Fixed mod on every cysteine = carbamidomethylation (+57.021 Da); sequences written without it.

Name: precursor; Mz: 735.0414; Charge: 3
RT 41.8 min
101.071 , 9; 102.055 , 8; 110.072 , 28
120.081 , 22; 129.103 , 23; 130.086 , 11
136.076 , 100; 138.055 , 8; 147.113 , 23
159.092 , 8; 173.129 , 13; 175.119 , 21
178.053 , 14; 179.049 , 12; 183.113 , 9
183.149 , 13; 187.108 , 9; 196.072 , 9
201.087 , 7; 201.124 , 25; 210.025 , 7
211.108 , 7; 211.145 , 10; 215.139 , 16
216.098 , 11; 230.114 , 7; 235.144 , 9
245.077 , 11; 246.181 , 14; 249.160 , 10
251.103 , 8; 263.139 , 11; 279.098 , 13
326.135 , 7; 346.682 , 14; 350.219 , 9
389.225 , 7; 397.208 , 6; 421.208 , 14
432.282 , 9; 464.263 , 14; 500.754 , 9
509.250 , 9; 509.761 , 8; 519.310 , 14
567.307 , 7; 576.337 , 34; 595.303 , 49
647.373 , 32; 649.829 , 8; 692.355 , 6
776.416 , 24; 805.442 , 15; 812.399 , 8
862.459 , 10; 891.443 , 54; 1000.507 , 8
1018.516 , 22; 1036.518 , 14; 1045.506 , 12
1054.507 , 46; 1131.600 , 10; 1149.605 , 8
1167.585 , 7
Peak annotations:
  147.113 y1+
  246.181 y2+
  173.129 y3++
  432.282 y4+
  519.310 y5+
  576.337 y6+
  647.373 y7+
  776.416 y8+
  891.443 y9+
  1054.507 y10+
  1167.585 y11+
  350.219 b3+
  464.263 b4+
  595.303 b5+
  692.355 b6+
  346.682 b6++
  805.442 b7+
  862.459 b8+
  1036.518 b10+
  1149.605 b11+
  129.103 y1-H2O+
  130.086 y1-NH3+
  1018.516 b10-H2O+
  509.761 b10-H2O++
  1131.600 b11-H2O+
  567.307 a5+
  183.113 SL-H2O internal
  183.149 PI-CO internal
  187.108 SV internal
  201.087 EA internal
  201.124 SL internal
  211.145 PI internal
  216.098 AGS internal
  245.077 DE internal
  251.103 YD-CO internal
  279.098 YD internal
  102.055 imm E
  110.072 imm H
  136.076 imm Y
Suggested sequence: VLHNMPIGSSLYDEAGSSVVK - 99%
Molecular formula: C96H155N25O32S
Calculated monoisotopic mass: 2202.0991 Da
Precursor error: +1.5 ppm
Explained intensity: 74%
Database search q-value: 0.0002
Order not shown by the fragments: V1-H3

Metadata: Organism of origin: Macrostomum lignano. The sample: strain: DV1; material: tail tissue; extract: deglycosylated. The protease here was trypsin. Peptides were fragmented with HCD and the spectra were recorded on Q Exactive.